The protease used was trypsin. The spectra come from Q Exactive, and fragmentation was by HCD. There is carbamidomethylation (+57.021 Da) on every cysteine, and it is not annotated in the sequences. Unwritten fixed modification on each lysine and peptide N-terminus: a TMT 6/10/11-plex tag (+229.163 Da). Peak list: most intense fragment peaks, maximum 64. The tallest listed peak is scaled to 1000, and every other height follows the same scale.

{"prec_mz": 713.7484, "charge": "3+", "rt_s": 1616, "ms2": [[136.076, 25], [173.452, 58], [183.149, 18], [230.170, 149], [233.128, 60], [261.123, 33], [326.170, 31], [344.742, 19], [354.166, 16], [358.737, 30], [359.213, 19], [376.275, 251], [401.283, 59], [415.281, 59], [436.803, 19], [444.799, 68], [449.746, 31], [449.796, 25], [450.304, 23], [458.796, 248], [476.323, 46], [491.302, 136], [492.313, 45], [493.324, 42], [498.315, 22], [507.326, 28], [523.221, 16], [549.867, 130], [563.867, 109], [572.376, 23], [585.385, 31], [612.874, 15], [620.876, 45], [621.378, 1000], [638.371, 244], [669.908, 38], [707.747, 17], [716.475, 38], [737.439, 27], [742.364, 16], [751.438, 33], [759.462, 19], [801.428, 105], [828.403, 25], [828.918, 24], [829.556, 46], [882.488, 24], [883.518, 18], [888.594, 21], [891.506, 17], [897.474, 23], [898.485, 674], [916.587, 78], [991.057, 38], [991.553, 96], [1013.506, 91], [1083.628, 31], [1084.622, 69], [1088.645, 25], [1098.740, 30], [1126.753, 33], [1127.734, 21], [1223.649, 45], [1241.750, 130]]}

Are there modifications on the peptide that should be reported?
None.

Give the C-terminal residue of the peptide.
K (lysine).

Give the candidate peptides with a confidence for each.
EKLSPIDPYFDK
Certainty: high, 99%

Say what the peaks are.
376.275 y1, 491.302 y2, 638.371 y3, 801.428 y4, 898.485 y5, 449.746 y5 2+, 1013.506 y6, 1223.649 y8, 359.213 b1, 716.475 b2, 358.737 b2 2+, 829.556 b3, 415.281 b3 2+, 916.587 b4, 458.796 b4 2+, 507.326 b5 2+, 563.867 b6 2+, 1241.750 b7, 621.378 b7 2+, 669.908 b8 2+, 751.438 b9 2+, 882.488 b11 2+, 449.796 b4-H2O 2+, 498.315 b5-H2O 2+, 612.874 b7-NH3 2+, 888.594 a4, 707.747 p-H2O 3+, 233.128 int(PY-CO), 261.123 int(PY), 326.170 int(PID), 523.221 int(DPYF), 136.076 imm. Y, 230.170 whole tag

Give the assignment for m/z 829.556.
m/z 829.556 is assigned as b3, that is, the first 3 residues (EKL), charge 1+.

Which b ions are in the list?
b1, b2, b3, b4, b5, b6, b7, b8, b9 and b11.

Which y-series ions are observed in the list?
y1, y2, y3, y4, y5, y6 and y8.

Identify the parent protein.
UDP-arabinopyranose mutase 1 (RGP1, Q9SRT9), residues 325 to 336.